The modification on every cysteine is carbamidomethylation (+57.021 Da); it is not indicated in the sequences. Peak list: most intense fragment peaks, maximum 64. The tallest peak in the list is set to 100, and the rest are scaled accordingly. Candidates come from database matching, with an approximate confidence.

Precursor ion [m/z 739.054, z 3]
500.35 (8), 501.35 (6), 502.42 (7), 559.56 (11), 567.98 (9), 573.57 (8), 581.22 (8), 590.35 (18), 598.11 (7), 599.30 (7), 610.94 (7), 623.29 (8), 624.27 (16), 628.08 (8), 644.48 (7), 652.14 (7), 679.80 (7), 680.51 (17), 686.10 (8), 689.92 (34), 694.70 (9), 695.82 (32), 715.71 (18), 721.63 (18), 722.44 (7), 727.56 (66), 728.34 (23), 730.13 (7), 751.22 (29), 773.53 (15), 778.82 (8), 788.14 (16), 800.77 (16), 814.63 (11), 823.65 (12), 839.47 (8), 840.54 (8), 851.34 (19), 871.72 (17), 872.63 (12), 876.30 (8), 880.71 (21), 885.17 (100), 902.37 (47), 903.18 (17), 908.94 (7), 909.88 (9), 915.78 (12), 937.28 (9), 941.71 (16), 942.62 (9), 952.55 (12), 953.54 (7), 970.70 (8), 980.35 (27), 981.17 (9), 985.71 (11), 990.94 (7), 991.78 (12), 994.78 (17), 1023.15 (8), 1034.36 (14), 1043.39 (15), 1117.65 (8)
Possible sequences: {"QQEETVAALKNMVEAAKQAR": "very high, 99%"}
Molecular formula: C92H159N29O32S
Cleavages seen: 12 of 19
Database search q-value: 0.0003
Protein match: 5-methyltetrahydropteroyltriglutamate--homocysteine methyltransferase (metE, P80877)
Residues: 736-755
Observed mass: 2214.140 Da
Peak labels: y10^2 (559.56), y11^2 (623.29), y6 (644.48), y12^2 (679.80), y13^2 (715.71), y14^2 (751.22), y7 (773.53), y15^2 (800.77), b8-18 (839.47), y16^2 (851.34), y17^2 (915.78), b9-18 (952.55), y18^2 (980.35), b18^2 (985.71), y10 (1117.65)

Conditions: Taxonomy: Bacillus subtilis subsp. subtilis str. 168. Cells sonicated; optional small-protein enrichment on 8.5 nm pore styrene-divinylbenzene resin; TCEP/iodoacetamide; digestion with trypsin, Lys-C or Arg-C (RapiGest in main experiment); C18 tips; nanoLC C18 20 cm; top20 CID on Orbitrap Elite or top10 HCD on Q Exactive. The sample: strain: 168 trp+; material: cells (intracellular proteins); extract: Arg-C digest; method: LTQ Orbitrap Elite, CID. The sample was digested using trypsin. MS/MS fragmentation: CID. Expect fragment mass errors of up to 0.5 m/z.